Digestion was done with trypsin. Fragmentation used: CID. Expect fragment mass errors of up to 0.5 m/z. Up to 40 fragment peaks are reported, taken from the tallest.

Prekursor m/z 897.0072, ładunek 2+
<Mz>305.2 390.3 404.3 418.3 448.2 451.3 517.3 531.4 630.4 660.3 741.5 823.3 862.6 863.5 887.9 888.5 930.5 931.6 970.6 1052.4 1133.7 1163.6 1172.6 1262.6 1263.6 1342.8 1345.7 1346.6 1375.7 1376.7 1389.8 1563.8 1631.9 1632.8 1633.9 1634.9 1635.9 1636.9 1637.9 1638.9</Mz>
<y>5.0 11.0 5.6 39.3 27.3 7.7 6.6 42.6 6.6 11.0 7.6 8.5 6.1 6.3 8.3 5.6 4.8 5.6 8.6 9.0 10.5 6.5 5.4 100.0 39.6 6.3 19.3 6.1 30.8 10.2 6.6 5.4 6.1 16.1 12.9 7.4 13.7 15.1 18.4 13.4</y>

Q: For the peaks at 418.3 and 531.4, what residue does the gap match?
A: The observed gap, 113.1, agrees with the residue mass of leucine or isoleucine (L/I), 113.1.

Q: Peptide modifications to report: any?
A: Yes. To report: a TMTpro tag on the N-terminus.

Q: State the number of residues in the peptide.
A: 13 residues long.

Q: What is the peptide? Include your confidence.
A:
1. [TMTpro]-LLPLTQYPDSSVR, 0.99

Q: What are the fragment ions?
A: 390.3 (a1), 418.3 (b1), 448.2 (y4), 531.4 (b2), 660.3 (y6), 741.5 (b4), 823.3 (y7), 887.9 (p-H2O^2), 970.6 (b6), 1052.4 (y9), 1133.7 (b7), 1262.6 (y11), 1263.6 (y11 isotope), 1345.7 (b9), 1346.6 (b9 isotope), 1375.7 (y12), 1376.7 (y12 isotope)

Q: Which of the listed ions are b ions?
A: b1, b2, b4, b6, b7 and b9.

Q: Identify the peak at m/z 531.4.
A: The ion observed at m/z 531.4 is b2. It represents the first 2 residues (LL), charge 1+.